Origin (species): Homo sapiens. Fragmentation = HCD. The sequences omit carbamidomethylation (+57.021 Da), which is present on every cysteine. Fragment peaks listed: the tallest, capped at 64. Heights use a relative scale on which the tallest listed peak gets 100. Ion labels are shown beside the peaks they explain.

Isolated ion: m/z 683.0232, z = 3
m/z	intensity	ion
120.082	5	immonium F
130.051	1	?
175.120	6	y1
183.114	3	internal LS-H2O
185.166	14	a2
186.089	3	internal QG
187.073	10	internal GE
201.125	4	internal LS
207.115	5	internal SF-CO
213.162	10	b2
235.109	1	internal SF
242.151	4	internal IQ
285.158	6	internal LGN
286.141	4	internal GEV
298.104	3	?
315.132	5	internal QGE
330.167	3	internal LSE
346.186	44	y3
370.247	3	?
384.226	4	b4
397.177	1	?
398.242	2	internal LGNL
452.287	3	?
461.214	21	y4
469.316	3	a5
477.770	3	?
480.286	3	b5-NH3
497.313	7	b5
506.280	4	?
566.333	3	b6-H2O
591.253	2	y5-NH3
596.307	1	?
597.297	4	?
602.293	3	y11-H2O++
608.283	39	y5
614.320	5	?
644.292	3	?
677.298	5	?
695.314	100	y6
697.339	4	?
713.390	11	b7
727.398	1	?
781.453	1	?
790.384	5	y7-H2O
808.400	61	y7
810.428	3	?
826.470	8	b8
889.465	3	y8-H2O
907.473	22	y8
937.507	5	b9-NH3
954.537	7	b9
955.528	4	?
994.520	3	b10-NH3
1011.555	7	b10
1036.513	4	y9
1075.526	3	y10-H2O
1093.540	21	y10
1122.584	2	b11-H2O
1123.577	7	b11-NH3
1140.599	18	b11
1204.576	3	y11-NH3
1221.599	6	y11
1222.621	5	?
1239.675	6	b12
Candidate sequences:
- VLGNLSEIQGEVLSFDGNR (very high, 99%)
Chemical formula: C88H143N25O31
Calculated mass: 2046.0382 Da
Matched intensity: 90%
Bond coverage: 14 of 18
Source protein: BAG family molecular chaperone regulator 5 (BAG5, Q9UL15)
Measured neutral mass: 2046.048 Da
Order taken from the database: V1-L2, G3-N4, S6-E7, G17-N18